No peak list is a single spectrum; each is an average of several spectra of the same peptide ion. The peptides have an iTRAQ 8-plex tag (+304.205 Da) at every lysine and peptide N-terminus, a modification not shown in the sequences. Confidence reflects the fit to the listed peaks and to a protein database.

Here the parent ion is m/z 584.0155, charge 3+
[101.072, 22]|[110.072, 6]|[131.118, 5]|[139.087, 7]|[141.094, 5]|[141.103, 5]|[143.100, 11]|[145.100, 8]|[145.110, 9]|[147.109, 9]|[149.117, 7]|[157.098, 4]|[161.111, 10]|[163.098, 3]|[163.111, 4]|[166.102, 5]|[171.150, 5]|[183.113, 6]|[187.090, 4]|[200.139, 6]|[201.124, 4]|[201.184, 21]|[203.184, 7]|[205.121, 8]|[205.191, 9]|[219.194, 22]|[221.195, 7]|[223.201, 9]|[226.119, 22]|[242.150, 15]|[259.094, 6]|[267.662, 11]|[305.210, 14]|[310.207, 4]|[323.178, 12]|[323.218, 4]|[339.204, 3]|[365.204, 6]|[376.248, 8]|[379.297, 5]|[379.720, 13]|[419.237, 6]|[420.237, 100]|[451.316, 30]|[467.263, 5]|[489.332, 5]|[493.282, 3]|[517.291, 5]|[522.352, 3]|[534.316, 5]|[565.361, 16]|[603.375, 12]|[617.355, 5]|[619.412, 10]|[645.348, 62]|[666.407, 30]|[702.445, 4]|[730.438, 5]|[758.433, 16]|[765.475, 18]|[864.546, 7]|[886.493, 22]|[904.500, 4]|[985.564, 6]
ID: DPQLQVVTNK
Match probability: 99%
Mods: only the fixed ones
Molecular formula: C63[13C]14H132N20[15N]2O23
Calculated monoisotopic mass: 1749.0246 Da
Share of listed intensity explained: 56%
Order taken from the database: none
Peak identities:
[101.072, 22] <Q immonium>|[110.072, 6] <unknown>|[131.118, 5] <unknown>|[139.087, 7] <unknown>|[141.094, 5] <unknown>|[141.103, 5] <unknown>|[143.100, 11] <unknown>|[145.100, 8] <unknown>|[145.110, 9] <unknown>|[147.109, 9] <unknown>|[149.117, 7] <unknown>|[157.098, 4] <unknown>|[161.111, 10] <unknown>|[163.098, 3] <unknown>|[163.111, 4] <unknown>|[166.102, 5] <unknown>|[171.150, 5] <unknown>|[183.113, 6] <int. VT-H2O>|[187.090, 4] <unknown>|[200.139, 6] <unknown>|[201.124, 4] <int. VT>|[201.184, 21] <unknown>|[203.184, 7] <unknown>|[205.121, 8] <unknown>|[205.191, 9] <unknown>|[219.194, 22] <unknown>|[221.195, 7] <unknown>|[223.201, 9] <unknown>|[226.119, 22] <int. PQ>|[242.150, 15] <int. QL>|[259.094, 6] <unknown>|[267.662, 11] <unknown>|[305.210, 14] <intact tag>|[310.207, 4] <unknown>|[323.178, 12] <unknown>|[323.218, 4] <unknown>|[339.204, 3] <int. PQL>|[365.204, 6] <unknown>|[376.248, 8] <unknown>|[379.297, 5] <unknown>|[379.720, 13] <unknown>|[419.237, 6] <unknown>|[420.237, 100] <b1>|[451.316, 30] <y1>|[467.263, 5] <int. PQLQ>|[489.332, 5] <unknown>|[493.282, 3] <unknown>|[517.291, 5] <b2>|[522.352, 3] <unknown>|[534.316, 5] <unknown>|[565.361, 16] <y2>|[603.375, 12] <unknown>|[617.355, 5] <unknown>|[619.412, 10] <unknown>|[645.348, 62] <b3>|[666.407, 30] <y3>|[702.445, 4] <unknown>|[730.438, 5] <a4>|[758.433, 16] <b4>|[765.475, 18] <y4>|[864.546, 7] <y5>|[886.493, 22] <b5>|[904.500, 4] <unknown>|[985.564, 6] <b6>

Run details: The biological material was derived from Escherichia coli. The peptide ions were fragmented by HCD.